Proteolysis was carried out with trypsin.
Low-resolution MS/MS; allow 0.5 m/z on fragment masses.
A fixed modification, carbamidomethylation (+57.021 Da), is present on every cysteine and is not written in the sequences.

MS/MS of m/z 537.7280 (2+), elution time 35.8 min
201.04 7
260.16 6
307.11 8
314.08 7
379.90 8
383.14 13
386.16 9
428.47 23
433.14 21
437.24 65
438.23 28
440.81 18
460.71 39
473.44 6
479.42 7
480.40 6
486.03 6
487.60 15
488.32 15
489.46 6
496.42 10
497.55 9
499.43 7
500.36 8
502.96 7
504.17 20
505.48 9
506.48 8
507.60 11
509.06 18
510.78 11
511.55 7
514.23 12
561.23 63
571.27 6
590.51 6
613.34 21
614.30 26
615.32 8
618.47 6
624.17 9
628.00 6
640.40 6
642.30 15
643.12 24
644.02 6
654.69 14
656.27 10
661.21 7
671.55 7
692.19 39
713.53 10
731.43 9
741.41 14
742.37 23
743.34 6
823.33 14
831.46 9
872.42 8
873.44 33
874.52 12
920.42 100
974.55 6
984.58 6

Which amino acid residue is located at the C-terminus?
H, histidine.

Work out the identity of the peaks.
920.42 is y9; 561.23 is y6; 460.71 is y9++; 692.19 is y7; 614.30 is a7; 433.14 is y4; 504.17 is y5; 642.30 is b7; 823.33 is y8; 383.14 is b4; 514.23 is b5; 624.17 is b7-H2O; 571.27 is b6

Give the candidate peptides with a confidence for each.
{"GPPMMGAGYGH": 0.99}

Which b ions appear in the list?
b4, b5, b6 and b7.